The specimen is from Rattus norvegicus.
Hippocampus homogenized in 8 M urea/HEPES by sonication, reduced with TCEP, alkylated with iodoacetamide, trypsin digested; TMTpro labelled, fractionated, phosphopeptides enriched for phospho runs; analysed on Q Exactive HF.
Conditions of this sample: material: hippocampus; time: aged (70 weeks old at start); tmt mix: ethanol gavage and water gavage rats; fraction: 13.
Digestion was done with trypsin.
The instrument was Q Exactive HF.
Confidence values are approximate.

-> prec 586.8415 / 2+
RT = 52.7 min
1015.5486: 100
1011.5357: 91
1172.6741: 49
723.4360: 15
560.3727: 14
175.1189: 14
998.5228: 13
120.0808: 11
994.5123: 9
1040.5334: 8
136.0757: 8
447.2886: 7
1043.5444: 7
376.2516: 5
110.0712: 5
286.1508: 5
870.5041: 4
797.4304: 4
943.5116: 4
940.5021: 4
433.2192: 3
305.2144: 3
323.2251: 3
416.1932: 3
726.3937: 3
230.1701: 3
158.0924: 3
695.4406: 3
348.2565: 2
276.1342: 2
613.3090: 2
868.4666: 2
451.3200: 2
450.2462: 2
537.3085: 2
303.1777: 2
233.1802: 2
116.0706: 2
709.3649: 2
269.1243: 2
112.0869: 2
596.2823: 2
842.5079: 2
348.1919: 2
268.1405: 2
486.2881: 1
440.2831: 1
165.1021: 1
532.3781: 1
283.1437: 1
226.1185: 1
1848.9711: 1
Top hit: (tmtpro)-AALYFQR [0.99]
PTMs: a TMTpro tag on the N-terminus; Chemical formula: C49[13C]7H86N12[15N]2O13; Error: +0.9 ppm; Backbone bonds with an ion: 6 of 6; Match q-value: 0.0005; Protein: Cell division cycle 23 (Cdc23, A0A8I6AB31); Residues: 350-356; Protein's organism: Rattus norvegicus; Observed mass: 1171.668 Da; Order taken from the database: none
Interpreted peaks: 175.12 y1; 303.18 y2; 450.25 y3; 613.31 y4; 726.39 y5; 797.43 y6; 376.25 b1; 447.29 b2; 560.37 b3; 723.44 b4; 870.50 b5; 158.09 y1-NH3; 286.15 y2-NH3; 433.22 y3-NH3; 596.28 y4-NH3; 709.36 y5-NH3; 348.26 a1; 532.38 a3; 695.44 a4; 842.51 a5; 1172.67 prec; 348.19 int ALY; 112.09 imm(R-NH3); 120.08 imm(F); 136.08 imm(Y); 305.21 intact tag